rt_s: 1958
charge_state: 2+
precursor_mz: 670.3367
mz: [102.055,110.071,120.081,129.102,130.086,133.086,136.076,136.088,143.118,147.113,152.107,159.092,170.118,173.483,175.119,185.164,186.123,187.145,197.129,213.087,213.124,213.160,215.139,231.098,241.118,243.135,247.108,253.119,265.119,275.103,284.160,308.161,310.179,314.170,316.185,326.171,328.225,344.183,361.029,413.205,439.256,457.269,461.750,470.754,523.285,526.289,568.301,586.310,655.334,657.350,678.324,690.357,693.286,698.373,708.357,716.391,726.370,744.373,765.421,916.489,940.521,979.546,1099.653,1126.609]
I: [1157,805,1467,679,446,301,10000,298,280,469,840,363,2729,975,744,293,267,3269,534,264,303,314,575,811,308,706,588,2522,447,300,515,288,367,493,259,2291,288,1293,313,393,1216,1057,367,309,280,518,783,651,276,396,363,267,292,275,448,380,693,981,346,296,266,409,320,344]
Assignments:
y(2) +YA: 253.119
b(2) +EK(hib): 344.183
b(3) +L: 457.269
b(4) +E: 586.310
b(5) +A: 657.350
b(6) +S: 744.373
b(2)-18: 326.171
b(3)-18: 439.256
b(4)-18: 568.301
b(6)-18: 726.370
b(8)-18^2: 470.754
a(1): 102.055
a(2): 316.185
IT-28 internal: 187.145
IT-18 internal: 197.129
TE-18 internal: 213.087
IT internal: 215.139
TE internal: 231.098
LE internal: 243.135
LEA internal: 314.170
K(hib)L internal: 328.225
imm Y: 136.076
Potential peptides:
- EK(hib)LEASITEYA [0.90]
Modified residues: hydroxyisobutyrylation on K2
Theoretical neutral mass: 1338.6555 Da
Backbone bonds with an ion: 6 of 10
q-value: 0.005
From protein: Thioredoxin (Txn, P10639)
Location: 95-105
Species: Mus musculus
Order not fixed by the main ion series: E1-K2, I7-E9, Y10-A11

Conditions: The sample comes from Mus musculus. The protein sample was treated with trypsin for digestion. Mass spectrometer: Q Exactive Plus. Fragmentation method: HCD.